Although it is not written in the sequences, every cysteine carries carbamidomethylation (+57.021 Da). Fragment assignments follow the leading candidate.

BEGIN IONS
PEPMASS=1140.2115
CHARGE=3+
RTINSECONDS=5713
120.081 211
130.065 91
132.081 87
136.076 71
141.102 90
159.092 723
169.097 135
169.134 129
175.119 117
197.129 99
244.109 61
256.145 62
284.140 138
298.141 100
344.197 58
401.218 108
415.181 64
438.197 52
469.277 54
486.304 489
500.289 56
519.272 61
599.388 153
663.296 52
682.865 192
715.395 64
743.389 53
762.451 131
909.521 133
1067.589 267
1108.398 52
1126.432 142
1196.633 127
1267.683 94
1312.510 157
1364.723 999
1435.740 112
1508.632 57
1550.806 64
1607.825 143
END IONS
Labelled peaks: 175.119 is y1 +R, 486.304 is y4 +PTI, 599.388 is y5 +L, 762.451 is y6 +Y, 909.521 is y7 +F, 1067.589 is y9 +GT, 1196.633 is y10 +E, 1364.723 is y12 +PA, 682.865 is y12(2+), 1550.806 is y13 +W, 1607.825 is y14 +G, 284.140 is b2 +PW, 415.181 is b3 +M, 663.296 is b5 +TF, 1126.432 is b9, 1312.510 is b10 +W, 1508.632 is b12 +PV, 469.277 is y4-NH3, 256.145 is a2, 141.102 is internal PA-CO, 169.097 is internal PA, 169.134 is internal PV-CO, 197.129 is internal PV, 244.109 is internal GW, 298.141 is internal PAE, 344.197 is internal PVF, 401.218 is internal PVFG, 500.289 is internal PVFGV, 120.081 is immonium F, 136.076 is immonium Y, 159.092 is immonium W
Candidate: PWMTFCSSEWPVFGVGWPAEGTFYLPTIR
Match probability: 0.99
Modified residues: only the fixed ones; Monoisotopic mass: 3417.5991 Da; Precursor error: +4.0 ppm; Intensity explained: 89%; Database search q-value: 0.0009; Order taken from the database: P1-W2, T4-F5, C6-E9, P11-V12, F13-V15, P18-A19, G21-T22, P26-I28

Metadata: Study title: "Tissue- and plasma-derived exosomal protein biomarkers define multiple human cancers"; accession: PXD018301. The study's record names Homo sapiens and Mus musculus. Recorded for this sample: strain: AsPC-1 (pancreatic cancer cell line); material: exosomes from cell culture supernatant; extract: sequential ultracentrifugation, tryptic digest. The digestion used trypsin. Precursors were fragmented using HCD.